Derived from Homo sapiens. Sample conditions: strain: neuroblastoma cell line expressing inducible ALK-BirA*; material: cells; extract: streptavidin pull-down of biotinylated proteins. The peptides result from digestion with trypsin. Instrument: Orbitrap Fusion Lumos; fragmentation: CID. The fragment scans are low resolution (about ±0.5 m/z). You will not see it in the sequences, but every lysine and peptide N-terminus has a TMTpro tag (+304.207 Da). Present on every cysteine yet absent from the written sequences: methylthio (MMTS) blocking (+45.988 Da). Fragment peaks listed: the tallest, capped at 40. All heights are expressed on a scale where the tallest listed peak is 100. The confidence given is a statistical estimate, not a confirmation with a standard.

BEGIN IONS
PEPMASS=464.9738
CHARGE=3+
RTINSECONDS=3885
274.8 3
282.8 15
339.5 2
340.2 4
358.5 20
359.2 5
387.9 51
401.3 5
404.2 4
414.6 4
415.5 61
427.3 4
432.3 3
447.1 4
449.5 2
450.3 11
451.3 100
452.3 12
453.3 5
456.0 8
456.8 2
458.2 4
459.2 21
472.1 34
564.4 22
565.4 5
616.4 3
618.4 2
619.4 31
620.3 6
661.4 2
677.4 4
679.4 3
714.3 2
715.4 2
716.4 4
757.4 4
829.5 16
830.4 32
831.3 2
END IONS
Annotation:
451.3  y(1)
415.5  b(6)++
387.9  y(4)++
472.1  b(7)++
619.4  b(4)
564.4  y(2)
459.2  parent-H2O+++
358.5  b(5)++
829.5  b(6)
282.8  y(2)++
452.3  y(1) 13C
620.3  b(4) 13C
565.4  y(2) 13C
716.4  b(5)
677.4  y(3)
Peptide candidates:
- TGGVPLIK (confidence 0.90)
- TGGVPILK (confidence 0.05)
Modifications: only the fixed ones; Formula: C52[13C]14H115N11[15N]4O16; Mass error: -0.1 ppm; Cleavages seen: 4 of 7; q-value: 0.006